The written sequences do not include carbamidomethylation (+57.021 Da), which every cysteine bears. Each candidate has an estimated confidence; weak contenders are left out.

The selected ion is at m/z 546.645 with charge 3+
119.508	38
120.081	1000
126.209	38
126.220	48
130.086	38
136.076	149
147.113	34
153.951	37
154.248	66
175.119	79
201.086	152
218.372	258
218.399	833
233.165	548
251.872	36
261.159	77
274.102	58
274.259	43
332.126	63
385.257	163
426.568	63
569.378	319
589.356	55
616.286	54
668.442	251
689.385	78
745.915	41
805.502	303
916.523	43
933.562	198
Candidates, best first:
1. FLAEMIQHVALPLR 99%
Modified residues: none
Chemical formula: C76H124N20O18S
Monoisotopic mass: 1636.9123 Da
Matched intensity: 65%
Cleavages seen: 9 of 13
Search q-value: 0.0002
Taxon: Drosophila melanogaster
Measured neutral mass: 1636.913 Da
Peak assignments:
119.508	38 "unassigned"
120.081	1000 "immonium F"
126.209	38 "unassigned"
126.220	48 "unassigned"
130.086	38 "unassigned"
136.076	149 "unassigned"
147.113	34 "unassigned"
153.951	37 "unassigned"
154.248	66 "unassigned"
175.119	79 "y1"
201.086	152 "int(AE)"
218.372	258 "unassigned"
218.399	833 "unassigned"
233.165	548 "a2"
251.872	36 "unassigned"
261.159	77 "b2"
274.102	58 "unassigned"
274.259	43 "unassigned"
332.126	63 "int(AEM)"
385.257	163 "y3"
426.568	63 "unassigned"
569.378	319 "y5"
589.356	55 "y10^2"
616.286	54 "unassigned"
668.442	251 "y6"
689.385	78 "y12^2"
745.915	41 "y13^2"
805.502	303 "y7"
916.523	43 "y8-NH3"
933.562	198 "y8"

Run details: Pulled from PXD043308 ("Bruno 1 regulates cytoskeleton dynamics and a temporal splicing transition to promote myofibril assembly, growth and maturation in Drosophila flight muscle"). Organism: Drosophila melanogaster. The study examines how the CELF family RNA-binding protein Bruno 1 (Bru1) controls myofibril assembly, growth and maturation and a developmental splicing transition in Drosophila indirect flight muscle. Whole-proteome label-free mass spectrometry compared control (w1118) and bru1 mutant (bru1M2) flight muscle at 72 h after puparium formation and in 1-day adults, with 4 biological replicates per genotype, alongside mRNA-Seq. Dissected flight muscle (30 flies per sample) processed with iST kit (trypsin); peptides separated on 25 cm C18 nanoLC column, 100 min gradient; Q Exactive HF, data-dependent top-10 acquisition, label-free. Proteins were cut into peptides with trypsin. The instrument was Q Exactive HF, and the fragmentation method was HCD.